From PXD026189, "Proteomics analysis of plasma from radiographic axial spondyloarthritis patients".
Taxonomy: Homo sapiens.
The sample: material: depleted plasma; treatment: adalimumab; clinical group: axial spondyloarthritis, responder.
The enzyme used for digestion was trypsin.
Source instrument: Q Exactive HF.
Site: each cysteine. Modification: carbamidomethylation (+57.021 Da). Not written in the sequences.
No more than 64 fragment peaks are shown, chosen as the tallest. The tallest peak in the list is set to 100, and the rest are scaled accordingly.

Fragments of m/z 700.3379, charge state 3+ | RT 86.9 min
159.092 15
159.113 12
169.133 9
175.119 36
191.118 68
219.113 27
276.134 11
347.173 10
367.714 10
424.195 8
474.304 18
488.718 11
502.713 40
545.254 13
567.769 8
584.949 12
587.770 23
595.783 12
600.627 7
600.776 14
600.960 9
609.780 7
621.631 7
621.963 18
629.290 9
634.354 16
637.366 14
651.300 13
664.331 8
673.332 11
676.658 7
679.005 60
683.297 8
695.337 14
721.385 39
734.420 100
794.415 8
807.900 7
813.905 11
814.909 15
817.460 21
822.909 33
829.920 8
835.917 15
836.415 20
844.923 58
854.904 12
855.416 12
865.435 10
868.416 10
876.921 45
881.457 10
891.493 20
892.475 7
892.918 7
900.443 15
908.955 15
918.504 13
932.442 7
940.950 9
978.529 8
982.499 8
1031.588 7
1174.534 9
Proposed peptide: AFQPFFVELTM[+15.9949]PYSVIR + a calcium ion in place of two protons (+37.947 Da) (site open) (confidence 90%)
Neutral mass: 2097.992 Da
Peak assignments:
159.092 15 ?
159.113 12 ?
169.133 9 ?
175.119 36 y1
191.118 68 a2
219.113 27 b2
276.134 11 ?
347.173 10 b3
367.714 10 y6++
424.195 8 ?
474.304 18 y4
488.718 11 ?
502.713 40 ?
545.254 13 ?
567.769 8 ?
584.949 12 y14+++
587.770 23 ?
595.783 12 ?
600.627 7 ?
600.776 14 ?
600.960 9 ?
609.780 7 ?
621.631 7 ?
621.963 18 ?
629.290 9 ?
634.354 16 ?
637.366 14 y5
651.300 13 ?
664.331 8 ?
673.332 11 ?
676.658 7 y16+++
679.005 60 parent-CH4SO+++
683.297 8 ?
695.337 14 ?
721.385 39 ?
734.420 100 y6
794.415 8 ?
807.900 7 ?
813.905 11 ?
814.909 15 ?
817.460 21 y7-CH4SO
822.909 33 ?
829.920 8 ?
835.917 15 ?
836.415 20 ?
844.923 58 y14-CH4SO++
854.904 12 ?
855.416 12 ?
865.435 10 ?
868.416 10 y14-NH3++
876.921 45 y14++
881.457 10 y7
891.493 20 ?
892.475 7 ?
892.918 7 ?
900.443 15 ?
908.955 15 y15-CH4SO++
918.504 13 y8-CH4SO
932.442 7 y15-NH3++
940.950 9 y15++
978.529 8 ?
982.499 8 y8
1031.588 7 y9-CH4SO
1174.534 9 ?